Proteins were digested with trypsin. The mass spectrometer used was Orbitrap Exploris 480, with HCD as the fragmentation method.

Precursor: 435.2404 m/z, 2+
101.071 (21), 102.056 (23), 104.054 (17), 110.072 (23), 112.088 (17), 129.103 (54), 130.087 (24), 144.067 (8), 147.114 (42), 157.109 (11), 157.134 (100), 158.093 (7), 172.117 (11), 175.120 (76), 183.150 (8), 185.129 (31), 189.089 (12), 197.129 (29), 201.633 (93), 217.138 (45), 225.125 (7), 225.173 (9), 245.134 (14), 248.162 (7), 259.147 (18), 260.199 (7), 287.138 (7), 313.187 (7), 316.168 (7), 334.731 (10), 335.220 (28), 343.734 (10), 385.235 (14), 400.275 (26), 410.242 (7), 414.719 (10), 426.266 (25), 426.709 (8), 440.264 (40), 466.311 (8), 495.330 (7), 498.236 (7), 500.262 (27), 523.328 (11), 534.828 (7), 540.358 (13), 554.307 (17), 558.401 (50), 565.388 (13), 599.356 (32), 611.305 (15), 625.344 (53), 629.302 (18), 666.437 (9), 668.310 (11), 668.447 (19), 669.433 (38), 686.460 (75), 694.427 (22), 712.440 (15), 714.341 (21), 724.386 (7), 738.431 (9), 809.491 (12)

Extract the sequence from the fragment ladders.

The precursor appears at m/z 435.2404 with charge 2+; its neutral mass is 868.466 Da.

Start at 19.018 (water plus a proton) and follow the y series from the C-terminus:
y1 175.120: +156.102 = R
y? 440.264: +265.144 = a gap that could be H + K
y? 554.307: +114.043 = N
y? 625.344: +71.037 = A
y? 738.431: +113.087 = L/I
Final y -> MH+: 131.04 = M

The b series is read from the N-terminus and starts from a proton (1.007):
b2 245.134: +244.127 = a gap that could be F + P, or L/I + M
b3 316.168: +71.034 = A

Reading, N- to C-terminus: MLAN<265.144>R (unresolved stretches are given as masses). Any L could be I.

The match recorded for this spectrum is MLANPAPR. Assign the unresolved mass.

265.144 Da is PAP, whose residues add up to 265.143.
Calculated mass 868.459 Da; observed 868.466 Da.

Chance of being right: 99%
Peak labels: y1 (175.120) | y4 (440.264) | y5 (554.307) | y6 (625.344) | y7 (738.431) | b2 (245.134) | b3 (316.168) | y1-H2O (157.109) | y1-NH3 (158.093) | a2 (217.138) | immonium M (104.054) | immonium R-NH3 (112.088)
Probably mixed in: RLPVVER/2 at m/z 434.77, with b5 (565.388) | y5 (599.356) | b6 (694.427) | y6 (712.440)